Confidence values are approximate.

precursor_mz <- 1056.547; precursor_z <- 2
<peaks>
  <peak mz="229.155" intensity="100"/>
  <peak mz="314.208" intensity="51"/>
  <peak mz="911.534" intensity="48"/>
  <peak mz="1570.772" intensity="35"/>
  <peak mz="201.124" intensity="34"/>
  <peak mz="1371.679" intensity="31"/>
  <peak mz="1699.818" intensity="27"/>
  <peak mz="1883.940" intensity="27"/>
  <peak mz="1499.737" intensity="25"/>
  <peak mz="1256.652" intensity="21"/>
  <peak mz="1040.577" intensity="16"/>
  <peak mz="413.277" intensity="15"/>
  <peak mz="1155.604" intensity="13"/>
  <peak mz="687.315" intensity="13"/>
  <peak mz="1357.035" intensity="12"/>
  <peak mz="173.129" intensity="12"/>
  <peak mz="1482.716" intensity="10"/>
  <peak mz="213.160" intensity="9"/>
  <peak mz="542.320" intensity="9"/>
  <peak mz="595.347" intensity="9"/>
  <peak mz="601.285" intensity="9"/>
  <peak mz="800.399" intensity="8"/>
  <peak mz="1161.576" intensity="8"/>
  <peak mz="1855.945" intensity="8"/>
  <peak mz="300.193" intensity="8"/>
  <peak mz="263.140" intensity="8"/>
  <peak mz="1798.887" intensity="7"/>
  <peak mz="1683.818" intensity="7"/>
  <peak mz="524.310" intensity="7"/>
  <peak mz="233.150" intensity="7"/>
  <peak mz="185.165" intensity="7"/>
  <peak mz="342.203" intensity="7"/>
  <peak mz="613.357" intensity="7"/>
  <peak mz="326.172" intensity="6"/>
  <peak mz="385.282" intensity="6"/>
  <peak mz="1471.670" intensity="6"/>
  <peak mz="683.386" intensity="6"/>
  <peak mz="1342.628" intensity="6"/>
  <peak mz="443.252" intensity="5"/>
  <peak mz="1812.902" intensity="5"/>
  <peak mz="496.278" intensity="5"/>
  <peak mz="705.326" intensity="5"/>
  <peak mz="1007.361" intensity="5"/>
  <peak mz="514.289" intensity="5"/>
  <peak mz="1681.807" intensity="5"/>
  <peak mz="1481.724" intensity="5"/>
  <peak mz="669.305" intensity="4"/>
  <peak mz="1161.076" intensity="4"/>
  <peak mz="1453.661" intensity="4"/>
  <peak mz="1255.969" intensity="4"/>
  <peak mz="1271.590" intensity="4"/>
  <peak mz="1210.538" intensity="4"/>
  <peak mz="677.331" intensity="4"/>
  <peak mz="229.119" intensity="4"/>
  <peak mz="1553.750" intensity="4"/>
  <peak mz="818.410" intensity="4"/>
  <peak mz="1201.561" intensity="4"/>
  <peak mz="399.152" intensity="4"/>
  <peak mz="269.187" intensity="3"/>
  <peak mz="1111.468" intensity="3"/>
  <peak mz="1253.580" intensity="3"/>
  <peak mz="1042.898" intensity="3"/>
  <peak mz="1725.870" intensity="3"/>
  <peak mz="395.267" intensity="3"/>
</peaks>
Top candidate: TVLVEAQDTDEPRLSASAPL (confidence 99%)
Modifications: none
Share of listed intensity explained: 77%
Bonds covered: 13 of 19
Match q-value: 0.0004
Protein: Cadherin-16 (CDH16, O75309)
Taxon: Homo sapiens
Neutral mass: 2111.079 Da
Residues whose order the peaks leave open: T1-V2, P12-A16, P19-L20
Peak assignments: a2 (173.129), internal VL-CO (185.165), b2 (201.124), internal VL (213.160), internal VE (229.119), y2 (229.155), y3 (300.193), b3 (314.208), internal LVE (342.203), a4 (385.282), b4-H2O (395.267), b4 (413.277), b5-H2O (524.310), b5 (542.320), b6-H2O (595.347), b6 (613.357), y9 (911.534), y10 (1040.577), y11 (1155.604), b11 (1201.561), y12 (1256.652), y13 (1371.679), y14-H2O (1481.724), y14-NH3 (1482.716), y14 (1499.737), y15-NH3 (1553.750), y15 (1570.772), y16-H2O (1681.807), y16 (1699.818), b16 (1725.870), y17 (1798.887), b17 (1812.902), a18 (1855.945), b18 (1883.940)

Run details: Sample species: Homo sapiens. The sample: method: Orbitrap Fusion Lumos, chymotrypsin digest, EThcD. Protease used: chymotrypsin. Fragment ions were generated by HCD.